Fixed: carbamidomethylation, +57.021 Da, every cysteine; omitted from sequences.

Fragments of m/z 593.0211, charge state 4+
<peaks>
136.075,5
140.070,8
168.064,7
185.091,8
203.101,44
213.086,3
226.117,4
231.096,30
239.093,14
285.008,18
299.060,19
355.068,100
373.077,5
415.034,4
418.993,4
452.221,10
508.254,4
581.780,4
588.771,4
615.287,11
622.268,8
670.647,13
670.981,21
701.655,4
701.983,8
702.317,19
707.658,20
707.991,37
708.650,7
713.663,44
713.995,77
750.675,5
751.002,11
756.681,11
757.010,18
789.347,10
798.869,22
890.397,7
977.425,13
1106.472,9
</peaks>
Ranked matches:
* TEEGNNKPQKHESTSSYNYR	firm
PTMs: none
Formula: C98H149N31O38
Theoretical neutral mass: 2368.0680 Da
Precursor error: -5.3 ppm
Bond coverage: 12 of 19
Species: Homo sapiens
Measured neutral mass: 2368.055 Da
Residues the ladder does not order: G4-K7, P8-K10, N18-R20
Marked peaks: imm Y 136.075 | a2 203.101 | b2-H2O 213.086 | b2 231.096 | y3 452.221 | p-NH3++++ 588.771 | y4 615.287 | y10++ 622.268 | y17+++ 670.647 | y17+++ 13C 670.981 | y5 702.317 | y18+++ 713.663 | y18+++ 13C 713.995 | y19+++ 756.681 | y19+++ 13C 757.010 | y6 789.347 | y13++ 798.869 | y7 890.397 | y8 977.425 | y9 1106.472

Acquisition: Organism: Homo sapiens. Protease for the digest: trypsin. Fragmentation type: HCD.